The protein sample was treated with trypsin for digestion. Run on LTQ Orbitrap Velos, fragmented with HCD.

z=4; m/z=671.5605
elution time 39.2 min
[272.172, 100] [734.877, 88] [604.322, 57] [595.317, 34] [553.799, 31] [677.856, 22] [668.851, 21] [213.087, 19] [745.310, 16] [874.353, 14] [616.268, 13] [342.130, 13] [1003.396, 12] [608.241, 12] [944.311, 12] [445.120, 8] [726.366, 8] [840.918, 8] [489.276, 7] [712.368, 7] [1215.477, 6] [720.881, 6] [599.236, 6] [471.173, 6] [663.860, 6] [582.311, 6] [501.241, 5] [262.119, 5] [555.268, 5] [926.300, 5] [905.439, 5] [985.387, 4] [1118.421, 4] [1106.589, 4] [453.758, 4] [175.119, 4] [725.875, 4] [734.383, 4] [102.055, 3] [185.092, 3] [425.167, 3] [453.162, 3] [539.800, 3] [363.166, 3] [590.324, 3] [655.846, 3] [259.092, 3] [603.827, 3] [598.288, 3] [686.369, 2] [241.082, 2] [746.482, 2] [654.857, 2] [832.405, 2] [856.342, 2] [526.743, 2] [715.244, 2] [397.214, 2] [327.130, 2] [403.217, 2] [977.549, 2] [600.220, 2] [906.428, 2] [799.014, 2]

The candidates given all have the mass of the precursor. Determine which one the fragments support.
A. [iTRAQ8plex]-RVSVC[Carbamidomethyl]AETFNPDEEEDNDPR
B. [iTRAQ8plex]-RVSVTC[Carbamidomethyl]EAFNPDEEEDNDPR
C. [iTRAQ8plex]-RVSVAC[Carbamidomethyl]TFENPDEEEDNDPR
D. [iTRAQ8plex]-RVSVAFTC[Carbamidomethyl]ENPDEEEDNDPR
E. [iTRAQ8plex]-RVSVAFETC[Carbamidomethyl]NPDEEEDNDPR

It's A: [iTRAQ8plex]-RVSVC[Carbamidomethyl]AETFNPDEEEDNDPR. b and y ion matches: 21 for A, 16 for B, 18 for C, 15 for D and 15 for E.

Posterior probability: 99%
Identified fragments: 175.119 y(1)+; 272.172 y(2)+; 501.241 y(4)+; 616.268 y(5)+; 745.310 y(6)+; 874.353 y(7)+; 1003.396 y(8)+; 1118.421 y(9)+; 1215.477 y(10)+; 608.241 y(10)++; 746.482 b(4)+; 453.758 b(5)++; 977.549 b(6)+; 489.276 b(6)++; 1106.589 b(7)+; 553.799 b(7)++; 604.322 b(8)++; 677.856 b(9)++; 734.877 b(10)++; 840.918 b(12)++; 905.439 b(13)++; 599.236 y(5)-NH3+; 856.342 y(7)-H2O+; 985.387 y(8)-H2O+; 595.317 b(8)-H2O++; 668.851 b(9)-H2O++; 725.875 b(10)-H2O++; 726.366 b(10)-NH3++; 832.405 b(12)-NH3++; 185.092 int PD-CO; 213.087 int PD; 241.082 int EE-H2O; 259.092 int EE; 262.119 int FN; 327.130 int NPD; 342.130 int PDE; 363.166 int TFN; 471.173 int PDEE; 600.220 int PDEEE; 715.244 int PDEEED; 102.055 imm. E